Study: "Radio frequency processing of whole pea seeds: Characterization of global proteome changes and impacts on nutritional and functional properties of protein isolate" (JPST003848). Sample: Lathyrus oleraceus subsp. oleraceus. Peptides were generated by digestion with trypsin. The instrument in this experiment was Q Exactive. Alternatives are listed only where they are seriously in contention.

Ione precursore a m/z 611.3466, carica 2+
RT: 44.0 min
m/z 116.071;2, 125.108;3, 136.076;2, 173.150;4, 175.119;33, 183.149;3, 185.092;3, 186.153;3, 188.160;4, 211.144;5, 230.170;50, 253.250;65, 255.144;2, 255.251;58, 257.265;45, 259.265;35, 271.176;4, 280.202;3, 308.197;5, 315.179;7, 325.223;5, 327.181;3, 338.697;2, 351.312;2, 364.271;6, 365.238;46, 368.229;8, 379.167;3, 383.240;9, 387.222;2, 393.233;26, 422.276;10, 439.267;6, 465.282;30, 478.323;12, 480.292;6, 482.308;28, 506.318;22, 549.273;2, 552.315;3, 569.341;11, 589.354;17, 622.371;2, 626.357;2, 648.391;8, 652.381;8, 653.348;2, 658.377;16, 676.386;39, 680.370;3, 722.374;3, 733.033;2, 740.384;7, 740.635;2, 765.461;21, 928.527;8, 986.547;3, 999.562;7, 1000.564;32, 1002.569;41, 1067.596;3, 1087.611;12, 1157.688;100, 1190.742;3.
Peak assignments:
230.170  intact tag
365.238  a1
676.386  b4-64
175.119  y1
465.282  y4-17
482.308  y4
393.233  b1
506.318  b2
765.461  y7-64
589.354  b3-64
478.323  a2
569.341  y5
368.229  y3-17
652.381  y6-64
740.384  b4
308.197  PPI internal
271.176  y2-17
552.315  y5-17
722.374  b4-18
653.348  b3
136.076  Y immonium
Interpretation: [TMT6plex]-YLM[Oxidation]SPPIR
How sure: 99%
Molecular formula: C53[13C]4H93N12[15N]O14S; Calculated monoisotopic mass: 1220.6790 Da; Mass error: -0.3 ppm; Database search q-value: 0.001; Source protein: dihydropyrimidinase (KIW84_020585, A0A9D4Y6S0); Protein positions: 341-348; Observed mass: 1220.679 Da